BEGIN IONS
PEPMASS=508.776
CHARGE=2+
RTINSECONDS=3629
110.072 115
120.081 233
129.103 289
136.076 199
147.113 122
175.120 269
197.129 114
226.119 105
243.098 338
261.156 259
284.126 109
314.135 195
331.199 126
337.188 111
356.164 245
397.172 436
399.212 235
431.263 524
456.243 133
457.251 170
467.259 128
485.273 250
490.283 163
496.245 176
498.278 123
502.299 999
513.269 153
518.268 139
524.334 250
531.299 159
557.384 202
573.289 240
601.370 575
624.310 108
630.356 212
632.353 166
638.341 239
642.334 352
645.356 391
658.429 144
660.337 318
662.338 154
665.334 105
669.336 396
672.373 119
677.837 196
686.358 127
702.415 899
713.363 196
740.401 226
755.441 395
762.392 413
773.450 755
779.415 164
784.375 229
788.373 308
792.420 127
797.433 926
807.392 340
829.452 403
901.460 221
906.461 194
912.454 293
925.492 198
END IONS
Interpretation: [-17.0265]-QIFGKEPSK
Est. probability: 90%
Other possibilities: -
Modifications: cyclisation to pyroglutamate on the N-terminus
Elemental formula: C47H73N11O14
Calculated monoisotopic mass: 1015.5338 Da
Intensity explained: 11%
Bond coverage: 4 of 8
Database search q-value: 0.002
Protein: Heat shock protein (BN1205_000570, B6KHU4)
Location: 455-463
Species: Toxoplasma gondii
Precursor neutral mass: 1015.537 Da
Order taken from the database: Q1-I2, G4-E6, P7-S8
Peak labels:
| m/z | ion |
|---|---|
| 147.11 | y1+ +K |
| 331.20 | y3+ +PS |
| 645.36 | y6+ +GKE |
| 792.42 | y7+ +F |
| 686.36 | b6+ |
| 129.10 | y1-H2O+ |
| 669.34 | b6-NH3+ |
| 197.13 | a2+ |
| 120.08 | imm F |

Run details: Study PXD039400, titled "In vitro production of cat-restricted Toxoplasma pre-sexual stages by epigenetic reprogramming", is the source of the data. The study covers Homo sapiens and Toxoplasma gondii RH. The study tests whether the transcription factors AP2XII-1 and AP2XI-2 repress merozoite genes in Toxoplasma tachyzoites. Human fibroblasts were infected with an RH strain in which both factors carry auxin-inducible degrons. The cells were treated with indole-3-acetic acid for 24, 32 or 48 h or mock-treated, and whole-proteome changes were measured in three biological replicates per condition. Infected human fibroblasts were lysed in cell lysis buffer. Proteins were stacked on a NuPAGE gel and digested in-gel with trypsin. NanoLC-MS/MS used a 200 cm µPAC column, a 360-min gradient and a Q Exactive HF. The digest was prepared with trypsin. The data come from Q Exactive HF.